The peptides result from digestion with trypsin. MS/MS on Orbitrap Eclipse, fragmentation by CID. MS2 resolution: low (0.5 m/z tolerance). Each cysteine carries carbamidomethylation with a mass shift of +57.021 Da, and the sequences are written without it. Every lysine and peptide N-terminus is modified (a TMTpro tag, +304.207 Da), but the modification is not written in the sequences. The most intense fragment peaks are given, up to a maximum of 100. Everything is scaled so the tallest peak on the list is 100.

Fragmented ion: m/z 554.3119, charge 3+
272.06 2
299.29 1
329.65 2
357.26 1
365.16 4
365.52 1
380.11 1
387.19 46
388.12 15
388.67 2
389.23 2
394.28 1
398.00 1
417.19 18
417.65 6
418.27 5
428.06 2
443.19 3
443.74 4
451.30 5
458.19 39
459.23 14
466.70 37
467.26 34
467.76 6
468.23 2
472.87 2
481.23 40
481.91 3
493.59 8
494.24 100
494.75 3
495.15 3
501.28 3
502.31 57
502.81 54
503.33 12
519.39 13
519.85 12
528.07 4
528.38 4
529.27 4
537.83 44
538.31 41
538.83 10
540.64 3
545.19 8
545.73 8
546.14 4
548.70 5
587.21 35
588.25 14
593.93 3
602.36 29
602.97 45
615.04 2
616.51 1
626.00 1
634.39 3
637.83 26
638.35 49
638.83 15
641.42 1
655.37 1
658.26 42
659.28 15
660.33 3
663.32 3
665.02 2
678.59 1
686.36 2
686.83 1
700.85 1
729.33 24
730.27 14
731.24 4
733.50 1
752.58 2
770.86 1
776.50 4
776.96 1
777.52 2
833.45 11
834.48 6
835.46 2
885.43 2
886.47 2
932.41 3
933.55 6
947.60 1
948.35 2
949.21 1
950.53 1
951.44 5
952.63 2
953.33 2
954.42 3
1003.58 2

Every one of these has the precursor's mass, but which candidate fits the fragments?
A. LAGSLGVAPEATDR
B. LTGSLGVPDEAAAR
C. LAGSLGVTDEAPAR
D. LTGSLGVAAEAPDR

Final answer: D, LTGSLGVAAEAPDR.

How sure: very strong
Annotation: 272.06 y(2)-18, 365.16 y(7)^2+, 387.19 y(3), 388.12 y(3) M+1, 417.19 b(6)^2+, 443.19 y(9)^2+, 458.19 y(4), 459.23 y(4) M+1, 466.70 b(7)^2+, 501.28 b(2)-18, 502.31 b(8)^2+, 519.39 b(2), 537.83 b(9)^2+, 587.21 y(5), 588.25 y(5) M+1, 602.36 b(10)^2+, 638.35 b(11)^2+, 658.26 y(6), 659.28 y(6) M+1, 663.32 b(4), 729.33 y(7), 730.27 y(7) M+1, 776.50 b(5), 833.45 b(6), 834.48 b(6) M+1, 885.43 y(9)